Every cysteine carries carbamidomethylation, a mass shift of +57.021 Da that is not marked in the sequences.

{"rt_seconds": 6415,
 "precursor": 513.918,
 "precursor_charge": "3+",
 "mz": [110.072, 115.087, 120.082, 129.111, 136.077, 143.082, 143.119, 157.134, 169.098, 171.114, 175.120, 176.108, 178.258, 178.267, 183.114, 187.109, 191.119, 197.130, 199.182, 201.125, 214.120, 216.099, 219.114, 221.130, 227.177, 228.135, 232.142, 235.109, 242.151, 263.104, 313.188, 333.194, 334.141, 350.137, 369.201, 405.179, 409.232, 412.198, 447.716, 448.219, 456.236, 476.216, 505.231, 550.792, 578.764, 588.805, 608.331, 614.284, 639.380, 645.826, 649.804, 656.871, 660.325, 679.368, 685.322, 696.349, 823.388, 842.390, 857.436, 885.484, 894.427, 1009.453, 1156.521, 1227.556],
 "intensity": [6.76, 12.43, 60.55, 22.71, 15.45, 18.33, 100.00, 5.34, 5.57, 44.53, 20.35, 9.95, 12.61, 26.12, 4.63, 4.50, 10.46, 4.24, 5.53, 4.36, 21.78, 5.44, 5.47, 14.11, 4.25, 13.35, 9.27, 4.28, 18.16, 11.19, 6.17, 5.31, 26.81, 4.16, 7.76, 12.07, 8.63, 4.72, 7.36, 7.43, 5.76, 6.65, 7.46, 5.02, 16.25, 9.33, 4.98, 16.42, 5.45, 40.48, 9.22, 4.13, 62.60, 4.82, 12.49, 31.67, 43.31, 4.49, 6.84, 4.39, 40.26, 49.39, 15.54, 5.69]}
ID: AVAAAFDAYFGSHGR, probability 0.99
Mods: none | Molecular formula: C70H98N20O20 | Monoisotopic mass: 1538.7266 Da | Share of listed intensity explained: 72% | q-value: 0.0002 | Protein's organism: Rhizobium etli | Precursor neutral mass: 1538.732 Da | Order not fixed by the main ion series: A1-V2, F10-G11
Explained peaks:
y1: 175.120
y2: 232.142
y3: 369.201
y4: 456.236
y6: 660.325
y7: 823.388
y7++: 412.198
y8: 894.427
y8++: 447.716
y9: 1009.453
y9++: 505.231
y10: 1156.521
y10++: 578.764
y11: 1227.556
y11++: 614.284
y12++: 649.804
y13++: 685.322
b2: 171.114
b3: 242.151
b4: 313.188
a2: 143.119
internal AA-CO: 115.087
internal AA: 143.082
internal AF-CO: 191.119
internal AAA: 214.120
internal AF: 219.114
internal AY: 235.109
internal FD: 263.104
internal AFD: 334.141
internal DAY: 350.137
internal AAFD: 405.179
H immonium: 110.072
F immonium: 120.082
Y immonium: 136.077
y8++ isotope: 448.219

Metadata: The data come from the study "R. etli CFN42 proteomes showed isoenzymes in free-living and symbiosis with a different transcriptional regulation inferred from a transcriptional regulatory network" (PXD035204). Sampled organism(s): Rhizobium etli CFN 42. Sample details: strain: CFN42; material: bacteroids from root nodules; setting: symbiosis with Phaseolus vulgaris; time: 18 days post-inoculation. Digested with trypsin. Acquisition details: instrument LTQ, fragmentation HCD.